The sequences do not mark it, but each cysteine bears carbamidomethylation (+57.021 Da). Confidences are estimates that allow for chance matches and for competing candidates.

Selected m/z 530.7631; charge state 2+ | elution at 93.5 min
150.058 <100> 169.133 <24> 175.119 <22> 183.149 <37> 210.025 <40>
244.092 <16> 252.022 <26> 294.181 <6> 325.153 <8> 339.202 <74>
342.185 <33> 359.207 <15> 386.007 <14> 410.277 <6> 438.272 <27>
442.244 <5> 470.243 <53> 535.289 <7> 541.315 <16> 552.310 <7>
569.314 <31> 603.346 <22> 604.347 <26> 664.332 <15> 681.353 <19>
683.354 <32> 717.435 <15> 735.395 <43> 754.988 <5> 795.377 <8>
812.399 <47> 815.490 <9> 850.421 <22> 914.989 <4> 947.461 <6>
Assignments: y1 +M 150.058; b3 +MPL 342.185; b4 +Q 470.243; b5 +V 569.314; b6 +N 683.354; b7 +E 812.399; b7-NH3 795.377; a5 541.315; int(PLQ) 339.202; int(PLQV) 438.272; int(PLQVNE) 681.353
Candidates, best first: {"MPLQVNEVM": "99%"}
Modified residues: none
Theoretical neutral mass: 1059.5093 Da
Bond coverage: 6 of 8
Specificity: one end was not made by the enzyme
Residues the ladder does not order: M1-L3

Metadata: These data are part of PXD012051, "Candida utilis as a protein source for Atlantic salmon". Sample: Salmo salar. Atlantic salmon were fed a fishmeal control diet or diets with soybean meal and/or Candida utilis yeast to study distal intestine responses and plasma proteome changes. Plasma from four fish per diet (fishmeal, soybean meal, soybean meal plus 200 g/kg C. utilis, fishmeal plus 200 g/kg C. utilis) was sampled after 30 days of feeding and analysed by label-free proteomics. Recorded for this sample: material: blood plasma. The protease here was trypsin. Which instrument? Q Exactive.